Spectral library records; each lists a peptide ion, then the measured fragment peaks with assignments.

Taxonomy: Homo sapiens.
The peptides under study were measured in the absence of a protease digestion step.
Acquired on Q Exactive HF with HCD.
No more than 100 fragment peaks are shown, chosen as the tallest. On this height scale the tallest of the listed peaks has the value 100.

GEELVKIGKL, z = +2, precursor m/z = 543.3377
<pre>
#1 84.046 : 18 "E-H2O immonium"
#2 84.082 : 35 "K-NH3 immonium"
#3 86.098 : 100 "L/I immonium"
#4 86.101 : 6
#5 87.057 : 5
#6 89.061 : 18
#7 95.087 : 6
#8 101.072 : 4
#9 102.056 : 23 "E immonium"
#10 102.623 : 4
#11 104.072 : 12
#12 110.073 : 14
#13 111.046 : 5
#14 115.088 : 6
#15 118.088 : 6
#16 120.082 : 26
#17 129.103 : 94
#18 129.109 : 6
#19 130.052 : 4
#20 132.103 : 28 "y1"
#21 133.087 : 15
#22 136.077 : 12
#23 141.067 : 20
#24 141.104 : 5
#25 143.119 : 4
#26 154.087 : 6
#27 157.135 : 4
#28 159.078 : 46 "a2"
#29 169.099 : 5
#30 169.135 : 11
#31 171.114 : 8
#32 173.094 : 5
#33 173.130 : 5
#34 175.088 : 4
#35 177.113 : 6
#36 183.151 : 5
#37 186.126 : 10
#38 187.073 : 79 "b2"
#39 187.110 : 4
#40 187.146 : 5
#41 195.078 : 4
#42 197.130 : 10
#43 199.110 : 4
#44 199.183 : 4
#45 201.089 : 4
#46 201.125 : 10
#47 212.873 : 43
#48 215.141 : 7
#49 219.136 : 4
#50 226.157 : 11
#51 227.178 : 5
#52 228.172 : 7
#53 229.121 : 6
#54 233.167 : 7
#55 240.136 : 5
#56 241.084 : 4
#57 243.136 : 8
#58 260.199 : 7 "y2"
#59 284.866 : 4
#60 288.120 : 4 "a3"
#61 289.026 : 8
#62 302.106 : 11
#63 303.103 : 4
#64 307.605 : 4
#65 316.117 : 31 "b3"
#66 317.221 : 12 "y3"
#67 342.206 : 5 "int ELV"
#68 358.200 : 4
#69 373.227 : 4
#70 385.781 : 7 "y7^2"
#71 401.203 : 4 "a4"
#72 401.477 : 5
#73 407.453 : 4
#74 421.978 : 6
#75 423.955 : 5
#76 427.309 : 6 "int KIGK"
#77 429.203 : 8 "b4"
#78 429.262 : 4
#79 430.306 : 10 "y4"
#80 431.765 : 5
#81 432.783 : 4
#82 441.297 : 8 "y8-H2O^2"
#83 445.810 : 5
#84 450.304 : 7 "y8^2"
#85 463.636 : 4
#86 486.794 : 9
#87 524.894 : 11
#88 525.880 : 4
#89 533.787 : 4
#90 534.331 : 5 "parent-H2O^2"
#91 534.820 : 5 "parent-NH3^2"
#92 558.403 : 20 "y5"
#93 560.903 : 7
#94 639.460 : 5
#95 657.470 : 28 "y6"
#96 754.456 : 4
#97 770.557 : 14 "y7"
#98 840.424 : 6
#99 899.597 : 9 "y8"
#100 980.196 : 4
</pre>
ID confidence: 99%

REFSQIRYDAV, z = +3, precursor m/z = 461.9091
<pre>
#1 101.072 : 2 "Q immonium"
#2 102.056 : 2 "E immonium"
#3 104.072 : 1
#4 110.072 : 1
#5 112.088 : 1 "R-NH3 immonium"
#6 115.088 : 1
#7 115.533 : 1
#8 115.537 : 1
#9 118.088 : 20 "y1"
#10 120.082 : 5 "F immonium"
#11 122.082 : 2
#12 129.104 : 6
#13 131.071 : 4
#14 132.103 : 5
#15 133.087 : 2
#16 136.077 : 11 "Y immonium"
#17 143.119 : 2
#18 149.046 : 2
#19 149.572 : 1
#20 154.088 : 1
#21 157.109 : 2
#22 159.078 : 1
#23 166.087 : 1
#24 167.057 : 4
#25 171.115 : 3 "y2-H2O"
#26 173.130 : 1
#27 175.098 : 7
#28 187.109 : 5
#29 189.124 : 3 "y2"
#30 197.130 : 2
#31 199.182 : 3
#32 200.141 : 1
#33 213.759 : 2
#34 213.772 : 4
#35 216.125 : 1
#36 219.125 : 4
#37 220.025 : 2
#38 225.045 : 1
#39 227.178 : 1
#40 231.099 : 1
#41 235.109 : 2
#42 239.151 : 1
#43 246.041 : 27
#44 247.048 : 1
#45 249.162 : 10
#46 263.151 : 1
#47 277.157 : 16
#48 283.177 : 1
#49 286.153 : 2 "b2"
#50 302.105 : 2
#51 314.011 : 1
#52 341.021 : 7
#53 358.094 : 2
#54 359.032 : 50
#55 362.034 : 1
#56 374.089 : 4
#57 389.113 : 9
#58 390.241 : 2
#59 405.228 : 1 "a3"
#60 418.116 : 4
#61 418.650 : 1
#62 419.124 : 40
#63 429.092 : 26
#64 432.132 : 3
#65 432.274 : 3
#66 433.222 : 3 "b3"
#67 438.880 : 4
#68 440.861 : 1
#69 444.225 : 1
#70 444.274 : 3
#71 445.125 : 3
#72 459.255 : 5 "b7^2"
#73 479.761 : 1
#74 502.245 : 2 "b4-H2O"
#75 519.272 : 1
#76 520.257 : 1 "b4"
#77 526.791 : 1
#78 532.785 : 1
#79 537.282 : 1
#80 540.787 : 1 "b8^2"
#81 548.288 : 1 "int IRYD"
#82 549.301 : 3
#83 553.795 : 2
#84 562.309 : 10
#85 589.296 : 1 "b9-H2O^2"
#86 589.789 : 10 "b9-NH3^2"
#87 598.302 : 100 "b9^2"
#88 619.823 : 6
#89 623.321 : 2 "y5"
#90 624.813 : 1 "b10-H2O^2"
#91 633.821 : 9 "b10^2"
#92 648.317 : 4 "b5"
#93 736.409 : 1 "y6"
</pre>
ID confidence: 99%

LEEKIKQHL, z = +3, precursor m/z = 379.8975
<pre>
#1 84.046 : 4 "E-H2O immonium"
#2 84.082 : 11 "K-NH3 immonium"
#3 86.098 : 100 "L/I immonium"
#4 88.041 : 2
#5 91.056 : 3
#6 102.056 : 5 "E immonium"
#7 104.072 : 4
#8 110.073 : 7 "H immonium"
#9 112.088 : 1
#10 113.061 : 4
#11 115.088 : 2
#12 116.072 : 3
#13 120.082 : 3
#14 122.083 : 18
#15 129.104 : 32
#16 132.103 : 7 "y1"
#17 136.077 : 4
#18 152.093 : 2
#19 153.092 : 1
#20 154.088 : 7
#21 156.078 : 2
#22 157.135 : 3
#23 159.115 : 2
#24 167.083 : 2
#25 170.004 : 2
#26 171.115 : 2
#27 172.098 : 6
#28 185.094 : 7
#29 185.130 : 2
#30 187.110 : 2
#31 195.079 : 2
#32 197.130 : 4
#33 205.644 : 2
#34 213.072 : 1
#35 213.086 : 5
#36 215.141 : 9 "a2"
#37 226.157 : 5
#38 231.099 : 3
#39 234.974 : 2
#40 239.130 : 1
#41 240.136 : 5
#42 241.084 : 2
#43 243.136 : 6 "b2"
#44 251.049 : 2
#45 253.966 : 3
#46 262.016 : 3
#47 266.026 : 2
#48 269.163 : 8 "y2"
#49 285.818 : 4
#50 287.835 : 2
#51 301.814 : 2
#52 307.803 : 2
#53 308.811 : 17
#54 316.800 : 3
#55 322.693 : 5
#56 324.806 : 7
#57 325.814 : 12
#58 333.943 : 1
#59 334.811 : 2
#60 343.825 : 2
#61 352.801 : 8
#62 356.779 : 4
#63 359.725 : 1
#64 361.797 : 2
#65 361.902 : 2
#66 362.184 : 4
#67 362.222 : 5
#68 362.826 : 6
#69 363.883 : 2
#70 364.860 : 9
#71 373.723 : 2
#72 375.242 : 1 "y6-NH3^2"
#73 382.729 : 2
#74 382.871 : 3
#75 383.753 : 4 "y6^2"
#76 394.224 : 2 "int KQH"
#77 424.248 : 3
#78 433.221 : 1
#79 438.209 : 2
#80 438.245 : 6
#81 439.271 : 6 "y7-H2O^2"
#82 447.214 : 3
#83 447.251 : 8
#84 448.276 : 3 "y7^2"
#85 456.220 : 2
#86 456.255 : 2
#87 460.293 : 3
#88 464.257 : 1
#89 480.792 : 2
#90 482.263 : 3 "b4-H2O"
#91 494.788 : 2 "b8-H2O^2"
#92 503.792 : 16 "b8^2"
#93 507.310 : 3 "y4-H2O"
#94 512.761 : 3
#95 512.800 : 9 "y8^2"
#96 525.319 : 6 "y4"
#97 539.228 : 2
#98 547.325 : 8
#99 638.405 : 4 "y5"
#100 766.504 : 2 "y6"
</pre>
ID confidence: 99%